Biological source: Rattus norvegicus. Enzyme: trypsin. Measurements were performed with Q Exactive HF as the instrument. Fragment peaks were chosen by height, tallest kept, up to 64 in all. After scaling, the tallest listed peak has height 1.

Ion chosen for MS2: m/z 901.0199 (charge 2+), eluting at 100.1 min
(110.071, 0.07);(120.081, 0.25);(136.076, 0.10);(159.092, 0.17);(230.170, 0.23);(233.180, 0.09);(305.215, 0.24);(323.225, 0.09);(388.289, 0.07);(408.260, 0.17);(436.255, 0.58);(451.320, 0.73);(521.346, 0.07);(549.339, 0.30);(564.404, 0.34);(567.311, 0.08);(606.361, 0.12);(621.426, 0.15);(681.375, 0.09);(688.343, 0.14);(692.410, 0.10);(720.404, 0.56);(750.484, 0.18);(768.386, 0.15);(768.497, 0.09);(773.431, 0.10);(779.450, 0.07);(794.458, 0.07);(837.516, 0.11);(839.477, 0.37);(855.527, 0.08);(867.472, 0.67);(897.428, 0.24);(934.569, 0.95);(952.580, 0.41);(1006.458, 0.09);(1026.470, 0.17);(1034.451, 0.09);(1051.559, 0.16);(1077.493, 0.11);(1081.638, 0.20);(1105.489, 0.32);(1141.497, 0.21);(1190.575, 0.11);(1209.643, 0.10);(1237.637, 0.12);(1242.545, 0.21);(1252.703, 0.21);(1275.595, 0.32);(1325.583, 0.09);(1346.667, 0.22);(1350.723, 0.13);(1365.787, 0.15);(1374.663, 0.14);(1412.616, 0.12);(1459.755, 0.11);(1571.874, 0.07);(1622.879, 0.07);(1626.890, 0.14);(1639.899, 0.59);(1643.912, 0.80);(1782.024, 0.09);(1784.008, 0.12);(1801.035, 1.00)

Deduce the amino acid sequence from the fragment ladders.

From precursor m/z 901.0199 and charge 2+, the neutral mass comes to 1800.025 Da.

Here is the y series, read from the C-terminus and starting from water plus a proton (19.018):
y1 451.320: +432.302 = K(+304.21)
y2 564.404: +113.084 = L/I
y3 750.484: +186.080 = W
y4 837.516: +87.032 = S
y5 934.569: +97.053 = P
y6 1081.638: +147.069 = F
y8 1252.703: +171.065 = perhaps G + N (order unknown)
y9 1365.787: +113.084 = L/I
Difference between MH+ and the last y ion: 435.25 = M with the terminal +304.21

Starting from a proton (1.007), the b series reads from the N-terminus:
b1 436.255: +435.248 = M with the terminal +304.21
b2 549.339: +113.084 = L/I
b3 606.361: +57.022 = G
b4 720.404: +114.043 = N
b5 867.472: +147.068 = F
b7 1051.559: +184.087 = perhaps P + S (order unknown)
b8 1237.637: +186.078 = W
b9 1350.723: +113.086 = L/I
Delta (MH+ - H2O - last b): 432.30 = K(+304.21)

The peptide assignment is (tmtpro)-MIGNFPSWLK(tmtpro), for which the calculated mass is 1800.025 Da. Telling L from I takes more than these masses.

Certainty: confident
Identified fragments: 120.081: imm. F | 159.092: imm. W | 305.215: intact tag | 408.260: a1 | 436.255: b1 | 451.320: y1 | 521.346: a2 | 549.339: b2 | 564.404: y2 | 606.361: b3 | 692.410: a4 | 720.404: b4 | 750.484: y3 | 837.516: y4 | 839.477: a5 | 867.472: b5 | 934.569: y5 | 1051.559: b7 | 1081.638: y6 | 1209.643: a8 | 1237.637: b8 | 1252.703: y8 | 1350.723: b9 | 1365.787: y9 | 1801.035: parent
Probably mixed in: (tmtpro)-FDSNEEDTTSVFAPSFGLK(tmtpro) [z=3] - 567.311: b2 | 621.426: y3 | 768.386: b4 | 768.497: y4 | 855.527: y5 | 897.428: b5 | 952.580: y6 | 1026.470: b6 | 1141.497: b7 | 1242.545: b8